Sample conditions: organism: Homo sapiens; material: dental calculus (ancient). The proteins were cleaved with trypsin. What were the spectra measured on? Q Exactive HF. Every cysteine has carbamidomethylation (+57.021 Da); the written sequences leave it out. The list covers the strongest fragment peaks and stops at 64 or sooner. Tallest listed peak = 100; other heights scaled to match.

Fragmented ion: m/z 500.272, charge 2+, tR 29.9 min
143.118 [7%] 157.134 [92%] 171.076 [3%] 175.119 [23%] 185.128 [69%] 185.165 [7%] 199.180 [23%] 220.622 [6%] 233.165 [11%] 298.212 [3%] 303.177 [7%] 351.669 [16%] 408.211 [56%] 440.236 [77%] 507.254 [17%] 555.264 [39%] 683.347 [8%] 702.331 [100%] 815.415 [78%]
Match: AILFDHAGR 99%
Modifications: none | Chemical formula: C45H70N14O12 | Calculated monoisotopic mass: 998.5298 Da | Bond coverage: 6 of 8 | Precursor neutral mass: 998.529 Da
Ions assigned:
157.134  a2
175.119  y1
185.128  b2
220.622  y4 2+
298.212  b3
303.177  y3
351.669  y6 2+
408.211  y7 2+
440.236  y4
555.264  y5
702.331  y6
815.415  y7